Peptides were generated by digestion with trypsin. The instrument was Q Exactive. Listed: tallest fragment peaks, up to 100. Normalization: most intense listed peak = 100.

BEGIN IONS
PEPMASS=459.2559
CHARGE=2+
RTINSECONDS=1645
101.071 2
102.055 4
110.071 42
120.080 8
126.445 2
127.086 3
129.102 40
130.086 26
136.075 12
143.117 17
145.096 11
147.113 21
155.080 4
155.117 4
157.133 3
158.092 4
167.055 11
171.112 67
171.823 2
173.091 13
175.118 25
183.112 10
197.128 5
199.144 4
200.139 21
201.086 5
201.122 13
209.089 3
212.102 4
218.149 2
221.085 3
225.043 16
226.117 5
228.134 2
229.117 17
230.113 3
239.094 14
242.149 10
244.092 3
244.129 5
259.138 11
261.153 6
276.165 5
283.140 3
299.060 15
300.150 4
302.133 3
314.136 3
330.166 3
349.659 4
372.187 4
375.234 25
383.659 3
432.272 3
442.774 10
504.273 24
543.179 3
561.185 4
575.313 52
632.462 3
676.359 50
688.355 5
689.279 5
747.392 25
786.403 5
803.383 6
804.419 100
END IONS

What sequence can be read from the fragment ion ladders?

The precursor has m/z 459.2559 and charge 2+, which gives a neutral mass of 916.497 Da.

y ions in order from the C-terminus, measured from water plus a proton (19.018):
y1 175.118: +156.100 = R
y2 276.165: +101.047 = T
y3 375.234: +99.069 = V
y4 504.273: +129.039 = E
y5 575.313: +71.040 = A
y6 676.359: +101.046 = T
y7 747.392: +71.033 = A
y8 804.419: +57.027 = G
The whole peptide (MH+) lies 113.09 above the last y ion, matching L/I

b series (read from the N-terminus; start 1.007, a proton):
b2 171.112: +170.105 = a gap, perhaps A + V, or G + L/I
b3 242.149: +71.037 = A

Record: peptide LGATAEVTR, matched; mass 916.498 Da, calculated. Caveat: nothing in these steps tells L from I.

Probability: 99%
Peak assignments: {"804.419": "y8", "171.112": "b2", "575.313": "y5", "676.359": "y6", "175.118": "y1", "375.234": "y3", "747.392": "y7", "504.273": "y4", "143.117": "a2", "229.117": "internal EV", "201.122": "internal VT", "173.091": "internal AT", "259.138": "y2-17", "145.096": "internal AT-28", "183.112": "internal VT-18", "242.149": "b3", "201.086": "internal AE", "786.403": "y8-18", "276.165": "y2", "244.129": "y4-17^2", "102.055": "Imm-E", "212.102": "internal GAT-18", "158.092": "y1-17", "155.080": "internal AT-18", "302.133": "internal TAE", "230.113": "internal GAT", "330.166": "y6-17^2"}